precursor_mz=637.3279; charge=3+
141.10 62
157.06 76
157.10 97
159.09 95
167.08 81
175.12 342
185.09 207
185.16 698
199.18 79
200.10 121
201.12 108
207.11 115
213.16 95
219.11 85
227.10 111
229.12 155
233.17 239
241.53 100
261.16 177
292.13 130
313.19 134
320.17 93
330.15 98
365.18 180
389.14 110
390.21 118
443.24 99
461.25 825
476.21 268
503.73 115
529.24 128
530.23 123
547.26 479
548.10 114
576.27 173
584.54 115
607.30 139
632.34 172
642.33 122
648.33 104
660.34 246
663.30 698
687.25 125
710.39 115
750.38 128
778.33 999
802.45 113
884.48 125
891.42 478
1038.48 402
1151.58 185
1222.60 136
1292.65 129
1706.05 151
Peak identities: 175.12 -> y1 +R, 390.21 -> y3 +QS, 461.25 -> y4 +A, 576.27 -> y5 +D, 663.30 -> y6 +S, 778.33 -> y7 +D, 891.42 -> y8 +I, 1038.48 -> y9 +F, 1151.58 -> y10 +L, 1222.60 -> y11 +A, 213.16 -> b2 +LV, 443.24 -> y4-H2O, 185.16 -> a2, 157.10 -> PS-CO internal, 167.08 -> PS-H2O internal, 185.09 -> PS internal, 200.10 -> QA internal, 201.12 -> ID-CO internal, 229.12 -> ID internal, 233.17 -> LF-CO internal, 261.16 -> LF internal, 292.13 -> YQ internal, 313.19 -> QAL internal, 476.21 -> PSYQ internal
Proposed peptide: LVPSYQALFIDSDAQSR - 0.99
Formula: C85H132N22O28
Theoretical neutral mass: 1908.9581 Da
Explained intensity: 64%
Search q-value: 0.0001
Protein's organism: Madurella mycetomatis
Observed mass: 1908.962 Da
Stretches of unproven order: L1-V2, P3-Q6, Q15-S16

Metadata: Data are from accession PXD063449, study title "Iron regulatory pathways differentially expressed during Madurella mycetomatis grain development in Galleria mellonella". Sample: Madurella mycetomatis. Sample conditions: strain: MM55; material: mycelia; treatment: iron limitation; time: 7 days; medium: iron-deplete yeast nitrogen base with glucose and glutamine, pH 6.5; extract: SDS lysate, FASP tryptic digest. Proteolysis: trypsin. Fragmentation by HCD; spectra measured on Q Exactive.